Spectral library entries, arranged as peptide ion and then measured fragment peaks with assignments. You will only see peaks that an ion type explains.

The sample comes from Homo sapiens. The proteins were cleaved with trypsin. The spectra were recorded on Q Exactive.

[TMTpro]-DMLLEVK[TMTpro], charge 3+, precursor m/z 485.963
mz = 906.496; rel = 20; ion = b5 / mz = 777.447; rel = 24; ion = b4
mz = 679.429; rel = 12; ion = y3 / mz = 664.364; rel = 86; ion = b3
mz = 636.369; rel = 17; ion = a3 / mz = 550.387; rel = 36; ion = y2
mz = 451.319; rel = 100; ion = y1 / mz = 305.213; rel = 11; ion = intact tag
P(correct): 0.99

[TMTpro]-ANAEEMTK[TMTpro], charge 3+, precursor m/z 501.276
mz = 819.414; rel = 100; ion = b5 / mz = 794.437; rel = 5; ion = y4-H2O
mz = 690.372; rel = 45; ion = b4 / mz = 683.405; rel = 22; ion = y3
mz = 665.396; rel = 8; ion = y3-H2O / mz = 552.366; rel = 84; ion = y2
mz = 533.332; rel = 4; ion = a3 / mz = 490.292; rel = 38; ion = b2
mz = 451.318; rel = 68; ion = y1 / mz = 376.251; rel = 12; ion = b1
mz = 305.213; rel = 10; ion = intact tag
P(correct): 0.99

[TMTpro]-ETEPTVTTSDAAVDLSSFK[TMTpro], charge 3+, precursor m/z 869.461
mz = 1062.566; rel = 33; ion = b7 / mz = 1000.562; rel = 53; ion = y6
mz = 961.514; rel = 100; ion = b6 / mz = 862.446; rel = 33; ion = b5
mz = 772.451; rel = 92; ion = y4 / mz = 685.418; rel = 37; ion = y3
mz = 664.346; rel = 54; ion = b3 / mz = 598.388; rel = 52; ion = y2
mz = 451.318; rel = 64; ion = y1
P(correct): 0.99

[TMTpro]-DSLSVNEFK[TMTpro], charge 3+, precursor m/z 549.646
mz = 841.471; rel = 10; ion = y4 / mz = 806.455; rel = 26; ion = b5
mz = 788.445; rel = 12; ion = b5-H2O / mz = 727.430; rel = 16; ion = y3
mz = 707.389; rel = 47; ion = b4 / mz = 689.377; rel = 51; ion = b4-H2O
mz = 620.356; rel = 26; ion = b3 / mz = 598.387; rel = 75; ion = y2
mz = 592.364; rel = 5; ion = a3 / mz = 507.273; rel = 17; ion = b2
mz = 451.319; rel = 100; ion = y1 / mz = 420.240; rel = 10; ion = b1
P(correct): 0.99

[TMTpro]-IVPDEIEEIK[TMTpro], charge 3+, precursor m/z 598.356
mz = 858.486; rel = 98; ion = b5 / mz = 693.446; rel = 14; ion = y3
mz = 564.402; rel = 30; ion = y2 / mz = 517.366; rel = 52; ion = b2
mz = 451.321; rel = 100; ion = y1 / mz = 418.294; rel = 15; ion = b1
mz = 342.129; rel = 10; ion = int. PDE
P(correct): 0.99

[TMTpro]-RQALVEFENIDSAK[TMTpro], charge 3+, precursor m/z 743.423
mz = 1277.722; rel = 18; ion = b8 / mz = 1001.606; rel = 24; ion = b6
mz = 984.574; rel = 11; ion = b6-NH3 / mz = 951.541; rel = 10; ion = y6
mz = 855.537; rel = 6; ion = b5-NH3 / mz = 837.499; rel = 23; ion = y5
mz = 773.495; rel = 6; ion = b4 / mz = 756.469; rel = 5; ion = b4-NH3
mz = 752.926; rel = 10; ion = b10²⁺ / mz = 724.415; rel = 100; ion = y4
mz = 706.407; rel = 6; ion = y4-H2O / mz = 696.382; rel = 15; ion = b9²⁺
mz = 609.388; rel = 65; ion = y3 / mz = 461.315; rel = 4; ion = b1
mz = 451.319; rel = 47; ion = y1 / mz = 391.161; rel = 3; ion = int. FEN
mz = 305.213; rel = 6; ion = intact tag
P(correct): 0.99